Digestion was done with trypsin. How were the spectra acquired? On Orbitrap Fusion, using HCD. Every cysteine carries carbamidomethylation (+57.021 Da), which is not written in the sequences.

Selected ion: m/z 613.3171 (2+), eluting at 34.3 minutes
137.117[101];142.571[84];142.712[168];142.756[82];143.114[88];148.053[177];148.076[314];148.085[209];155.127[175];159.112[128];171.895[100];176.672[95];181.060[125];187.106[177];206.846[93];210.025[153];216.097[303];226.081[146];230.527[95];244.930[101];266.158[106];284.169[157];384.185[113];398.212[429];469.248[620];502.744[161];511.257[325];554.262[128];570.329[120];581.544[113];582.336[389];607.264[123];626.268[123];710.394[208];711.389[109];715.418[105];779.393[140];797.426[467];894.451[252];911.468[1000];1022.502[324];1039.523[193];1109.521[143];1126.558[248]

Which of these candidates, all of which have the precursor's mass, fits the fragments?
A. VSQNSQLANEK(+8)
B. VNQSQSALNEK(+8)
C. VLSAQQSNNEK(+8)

It is A, VSQNSQLANEK(+8).

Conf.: high
Matched peaks: y8 911.468; y4 469.248; y7 797.426; y3 398.212; y5 582.336; y9-H2O 2+ 511.257; y9-NH3 1022.502; internal-SQ 216.097; y8-NH3 894.451; y10 1126.558; y6 710.394; y9 1039.523; b2 187.106; y1 155.127; y2 284.169; y10-NH3 1109.521; a2 159.112; y2-H2O 266.158; y1-H2O 137.117